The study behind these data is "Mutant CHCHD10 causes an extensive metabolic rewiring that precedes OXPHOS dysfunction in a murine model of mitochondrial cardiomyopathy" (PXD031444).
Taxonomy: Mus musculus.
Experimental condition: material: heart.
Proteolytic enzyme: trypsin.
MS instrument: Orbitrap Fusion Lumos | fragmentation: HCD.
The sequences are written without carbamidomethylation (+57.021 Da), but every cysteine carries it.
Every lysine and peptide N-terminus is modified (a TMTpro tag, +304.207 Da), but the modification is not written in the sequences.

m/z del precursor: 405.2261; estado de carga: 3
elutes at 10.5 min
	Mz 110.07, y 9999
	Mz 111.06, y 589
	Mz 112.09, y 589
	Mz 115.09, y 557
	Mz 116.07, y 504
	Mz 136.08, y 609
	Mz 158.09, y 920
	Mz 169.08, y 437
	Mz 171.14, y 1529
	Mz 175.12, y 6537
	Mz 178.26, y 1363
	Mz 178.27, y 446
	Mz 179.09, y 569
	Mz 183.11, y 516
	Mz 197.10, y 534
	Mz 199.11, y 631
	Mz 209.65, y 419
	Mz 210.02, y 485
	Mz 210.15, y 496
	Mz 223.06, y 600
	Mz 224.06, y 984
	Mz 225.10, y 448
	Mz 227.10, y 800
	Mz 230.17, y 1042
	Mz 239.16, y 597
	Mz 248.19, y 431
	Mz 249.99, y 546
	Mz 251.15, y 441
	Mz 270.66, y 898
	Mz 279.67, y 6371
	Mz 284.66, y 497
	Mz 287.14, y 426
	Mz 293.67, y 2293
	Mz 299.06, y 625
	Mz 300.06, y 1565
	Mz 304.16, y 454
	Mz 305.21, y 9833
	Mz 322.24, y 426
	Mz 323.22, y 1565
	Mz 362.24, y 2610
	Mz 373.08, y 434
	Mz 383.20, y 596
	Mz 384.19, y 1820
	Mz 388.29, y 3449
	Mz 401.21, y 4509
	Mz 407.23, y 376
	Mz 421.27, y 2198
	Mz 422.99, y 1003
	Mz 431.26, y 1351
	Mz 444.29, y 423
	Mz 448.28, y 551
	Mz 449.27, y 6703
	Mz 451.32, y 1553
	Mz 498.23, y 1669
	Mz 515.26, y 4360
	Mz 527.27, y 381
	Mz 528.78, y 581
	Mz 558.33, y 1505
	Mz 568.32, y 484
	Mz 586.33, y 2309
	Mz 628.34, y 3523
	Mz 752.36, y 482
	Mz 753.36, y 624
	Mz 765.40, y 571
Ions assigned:
175.12	y1+ +R
304.16	y2+ +E
401.21	y3+ +P
515.26	y4+ +N
628.34	y5+ +L
765.40	y6+ +H
383.20	y6++
362.24	b1+ +G
449.27	b2+ +S
586.33	b3+ +H
293.67	b3++
407.23	b5++ +LN
158.09	y1-NH3+
287.14	y2-NH3+
384.19	y3-NH3+
498.23	y4-NH3+
431.26	b2-H2O+
568.32	b3-H2O+
284.66	b3-H2O++
421.27	a2+
558.33	a3+
197.10	int(SH-CO)
199.11	int(PE-CO)
225.10	int(SH)
227.10	int(PE)
251.15	int(HL)
110.07	H immonium
112.09	R-NH3 immonium
305.21	cleaved tag
Putative peptide: GSHLNPER
Match confidence: near certain, 99%
Mods: only the fixed ones
Formula: C45[13C]7H85N15[15N]2O16
Monoisotopic mass: 1212.6536 Da
Intensity explained: 67%
Protein: Alanine--tRNA ligase, mitochondrial (Aars2, Q14CH7)
Position in protein: 649-656
Protein's organism: Mus musculus
Measured neutral mass: 1212.656 Da
Residues whose order the peaks leave open: none